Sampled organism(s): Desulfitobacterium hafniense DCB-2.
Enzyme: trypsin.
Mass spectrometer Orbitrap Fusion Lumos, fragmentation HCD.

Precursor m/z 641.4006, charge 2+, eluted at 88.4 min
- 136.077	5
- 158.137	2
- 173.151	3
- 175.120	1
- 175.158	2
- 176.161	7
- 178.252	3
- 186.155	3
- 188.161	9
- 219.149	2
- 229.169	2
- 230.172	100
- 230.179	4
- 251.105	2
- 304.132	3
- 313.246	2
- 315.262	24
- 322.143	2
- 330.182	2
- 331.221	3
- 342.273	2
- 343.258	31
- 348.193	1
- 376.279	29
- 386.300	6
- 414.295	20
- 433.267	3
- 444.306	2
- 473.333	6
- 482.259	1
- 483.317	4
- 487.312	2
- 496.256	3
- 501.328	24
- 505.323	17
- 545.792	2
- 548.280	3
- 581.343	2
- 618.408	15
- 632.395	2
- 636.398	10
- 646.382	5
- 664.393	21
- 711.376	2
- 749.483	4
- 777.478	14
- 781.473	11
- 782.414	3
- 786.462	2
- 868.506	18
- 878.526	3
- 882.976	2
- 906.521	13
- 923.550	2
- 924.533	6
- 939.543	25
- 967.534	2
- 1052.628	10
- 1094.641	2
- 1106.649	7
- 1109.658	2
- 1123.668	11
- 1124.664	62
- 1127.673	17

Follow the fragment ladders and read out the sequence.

The precursor is at m/z 641.4006, its charge is 2+, and its neutral mass is 1280.787 Da.

Starting from water plus a proton (19.018), the y series reads from the C-terminus:
y1 376.279: +357.261 = K(+229.16)
y2 505.323: +129.044 = E
y3 618.408: +113.085 = L/I
y4 781.473: +163.065 = Y
y5 868.506: +87.033 = S
y6 939.543: +71.037 = A
The last y ion falls 342.25 short of MH+, which corresponds to L/I with the terminal +229.16

b series read N-terminus first; origin at a proton (1.007):
b1 343.258: +342.251 = L/I with the terminal +229.16
b2 414.295: +71.037 = A
b3 501.328: +87.033 = S
b4 664.393: +163.065 = Y
b5 777.478: +113.085 = L/I
b6 906.521: +129.043 = E
From the end of the b ladder to the whole peptide (MH+, less water): 357.26 = K(+229.16)

The match is (tmt)-LASYLEK(tmt) (calculated mass 1280.775 Da). The steps do not tell L from I, so the letters chosen there are not shown by the ladders.

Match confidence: very high
Fragment ions:
mz,ion
376.279,y1 +K(tmt)
505.323,y2 +E
618.408,y3 +L
781.473,y4 +Y
868.506,y5 +S
939.543,y6 +A
343.258,b1 +(tmt)-L
414.295,b2 +A
501.328,b3 +S
664.393,b4 +Y
777.478,b5 +L
906.521,b6 +E
487.312,y2-H2O
483.317,b3-H2O
646.382,b4-H2O
315.262,a1
386.300,a2
473.333,a3
636.398,a4
749.483,a5
878.526,a6
632.395,prec-H2O 2+
251.105,internal-SY
304.132,internal-ASY-H2O
322.143,internal-ASY
136.077,imm Y
230.172,cleaved tag